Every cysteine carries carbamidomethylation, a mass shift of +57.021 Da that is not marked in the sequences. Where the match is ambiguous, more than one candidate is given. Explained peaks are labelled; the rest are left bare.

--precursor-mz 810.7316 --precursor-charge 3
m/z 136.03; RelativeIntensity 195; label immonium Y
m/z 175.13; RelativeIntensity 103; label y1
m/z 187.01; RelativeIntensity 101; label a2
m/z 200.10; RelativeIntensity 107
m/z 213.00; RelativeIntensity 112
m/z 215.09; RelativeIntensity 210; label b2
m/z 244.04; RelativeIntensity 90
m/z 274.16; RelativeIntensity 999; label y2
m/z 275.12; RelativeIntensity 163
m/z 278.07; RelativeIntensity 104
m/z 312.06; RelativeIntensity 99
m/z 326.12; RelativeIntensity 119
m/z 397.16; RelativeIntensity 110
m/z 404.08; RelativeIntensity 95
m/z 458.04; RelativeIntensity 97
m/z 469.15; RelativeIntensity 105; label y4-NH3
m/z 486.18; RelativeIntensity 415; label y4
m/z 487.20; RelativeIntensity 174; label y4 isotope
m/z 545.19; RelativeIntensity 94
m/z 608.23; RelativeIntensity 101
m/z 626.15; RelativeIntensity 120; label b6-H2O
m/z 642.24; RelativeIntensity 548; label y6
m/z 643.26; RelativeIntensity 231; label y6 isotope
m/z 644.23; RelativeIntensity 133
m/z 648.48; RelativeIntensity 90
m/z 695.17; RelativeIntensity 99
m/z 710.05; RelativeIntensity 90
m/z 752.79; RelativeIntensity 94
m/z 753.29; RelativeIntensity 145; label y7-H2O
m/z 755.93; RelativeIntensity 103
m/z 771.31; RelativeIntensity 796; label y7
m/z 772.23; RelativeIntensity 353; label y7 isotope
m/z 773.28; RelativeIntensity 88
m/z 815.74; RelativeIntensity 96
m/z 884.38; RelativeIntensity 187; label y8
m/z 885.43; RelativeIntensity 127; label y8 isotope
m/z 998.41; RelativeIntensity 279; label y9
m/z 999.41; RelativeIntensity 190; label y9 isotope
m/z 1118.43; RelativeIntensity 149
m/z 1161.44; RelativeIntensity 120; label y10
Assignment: VDVDQSPDLAQTYNIEGVPDVR
Conf.: 0.90
Competing matches: none
Calculated mass: 2429.1710 Da
Mass error: +0.8 ppm
Explained intensity: 71%
Species: Trichodesmium erythraeum
Residues whose order the peaks leave open: V1-D2, V3-T12, G17-V18, P19-D20

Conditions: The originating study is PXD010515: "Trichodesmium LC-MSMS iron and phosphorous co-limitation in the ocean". Sample origin: Trichodesmium erythraeum IMS101. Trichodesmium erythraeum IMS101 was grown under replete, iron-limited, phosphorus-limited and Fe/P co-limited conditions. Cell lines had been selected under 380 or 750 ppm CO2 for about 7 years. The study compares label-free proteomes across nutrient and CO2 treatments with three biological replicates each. The sample: strain: IMS101. Digest: trypsin. The instrument was Orbitrap Fusion. Fragment masses are of low resolution, good to about 0.5 m/z.